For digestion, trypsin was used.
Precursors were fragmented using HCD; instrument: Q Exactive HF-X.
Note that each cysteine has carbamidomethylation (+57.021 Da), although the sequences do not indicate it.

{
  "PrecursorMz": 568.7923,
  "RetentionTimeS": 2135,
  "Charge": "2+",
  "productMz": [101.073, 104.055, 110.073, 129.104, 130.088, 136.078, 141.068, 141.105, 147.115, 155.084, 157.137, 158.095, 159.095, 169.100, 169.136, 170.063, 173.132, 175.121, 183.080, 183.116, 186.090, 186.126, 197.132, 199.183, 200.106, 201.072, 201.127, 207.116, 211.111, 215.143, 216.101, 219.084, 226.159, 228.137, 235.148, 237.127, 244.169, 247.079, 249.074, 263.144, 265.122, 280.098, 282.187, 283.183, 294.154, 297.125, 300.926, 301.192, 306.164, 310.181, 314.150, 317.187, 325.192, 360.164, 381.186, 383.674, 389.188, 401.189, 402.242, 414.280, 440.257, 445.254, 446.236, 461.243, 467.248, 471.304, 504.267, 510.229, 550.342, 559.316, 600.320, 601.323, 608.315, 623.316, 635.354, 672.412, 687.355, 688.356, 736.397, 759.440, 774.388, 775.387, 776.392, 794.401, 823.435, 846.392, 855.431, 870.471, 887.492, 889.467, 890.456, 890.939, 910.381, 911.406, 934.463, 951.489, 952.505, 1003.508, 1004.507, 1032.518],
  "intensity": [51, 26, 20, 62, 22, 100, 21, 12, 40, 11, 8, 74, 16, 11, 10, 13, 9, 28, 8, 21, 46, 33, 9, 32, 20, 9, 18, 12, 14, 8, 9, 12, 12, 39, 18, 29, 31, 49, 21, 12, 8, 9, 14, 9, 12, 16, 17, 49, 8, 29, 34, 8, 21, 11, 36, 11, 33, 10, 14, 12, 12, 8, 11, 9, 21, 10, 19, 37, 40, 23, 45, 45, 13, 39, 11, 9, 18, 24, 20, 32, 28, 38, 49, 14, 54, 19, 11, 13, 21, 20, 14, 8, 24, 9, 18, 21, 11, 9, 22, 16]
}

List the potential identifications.
NAQSLLESM(ox)K 0.99

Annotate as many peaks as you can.
101.073 -> Imm-Q; 104.055 -> Imm-M; 129.104 -> y1-18; 130.088 -> y1-17; 147.115 -> y1; 158.095 -> a2; 186.090 -> b2; 294.154 -> y2; 297.125 -> b3-17; 314.150 -> b3; 317.187 -> y3-64; 381.186 -> y3; 467.248 -> y8-18^2; 510.229 -> y4; 559.316 -> y5-64; 623.316 -> y5; 736.397 -> y6; 759.440 -> y7-64; 823.435 -> y7; 887.492 -> y8-64; 934.463 -> y8-17; 951.489 -> y8
Probably co-isolated: MDLSSPAAADR, charge 2, m/z 567.27; its peaks: 175.121 -> y1; 247.079 -> b2; 360.164 -> b3; 600.320 -> y6; 687.355 -> y7; 774.388 -> y8